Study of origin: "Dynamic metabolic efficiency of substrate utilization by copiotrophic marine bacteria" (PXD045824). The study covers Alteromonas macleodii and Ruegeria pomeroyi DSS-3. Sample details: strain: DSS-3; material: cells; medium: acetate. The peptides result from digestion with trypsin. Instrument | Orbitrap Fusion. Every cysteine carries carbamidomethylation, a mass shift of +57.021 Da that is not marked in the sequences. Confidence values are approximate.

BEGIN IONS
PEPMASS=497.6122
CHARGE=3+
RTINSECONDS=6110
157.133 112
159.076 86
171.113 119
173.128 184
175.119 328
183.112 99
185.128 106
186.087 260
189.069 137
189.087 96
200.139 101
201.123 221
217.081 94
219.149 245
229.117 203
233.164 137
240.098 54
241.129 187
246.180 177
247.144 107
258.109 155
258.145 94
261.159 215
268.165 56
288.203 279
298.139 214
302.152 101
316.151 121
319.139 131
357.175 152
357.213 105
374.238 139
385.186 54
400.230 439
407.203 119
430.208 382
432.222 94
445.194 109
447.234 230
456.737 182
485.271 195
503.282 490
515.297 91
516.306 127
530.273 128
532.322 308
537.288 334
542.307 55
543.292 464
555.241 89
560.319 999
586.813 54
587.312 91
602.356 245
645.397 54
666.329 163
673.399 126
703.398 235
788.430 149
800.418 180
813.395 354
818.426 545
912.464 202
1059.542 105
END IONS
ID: KGFNLIDTVEQVK (almost certain)
Modifications: none
Formula: C67H111N17O21
Precursor mass error: +0.5 ppm
Share of listed intensity explained: 48%
Backbone bonds with an ion: 8 of 12
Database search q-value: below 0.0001
Protein match: Transporter, AcrB/AcrD/AcrF family (SPO2332, Q5LR00)
Residues: 287-299
Observed mass: 1489.815 Da
Peaks accounted for:
246.180	y2
298.139	internal DTV-H2O
316.151	internal DTV
319.139	internal GFN
357.175	internal VEQ
357.213	y3-NH3
374.238	y3
430.208	b4-NH3
432.222	internal GFNL
445.194	internal DTVE
447.234	b4
485.271	y4-H2O
503.282	y4
532.322	a5
542.307	b5-H2O
543.292	b5-NH3
560.319	b5
602.356	y5
673.399	b6
703.398	y6
788.430	b7
800.418	y7-H2O
818.426	y7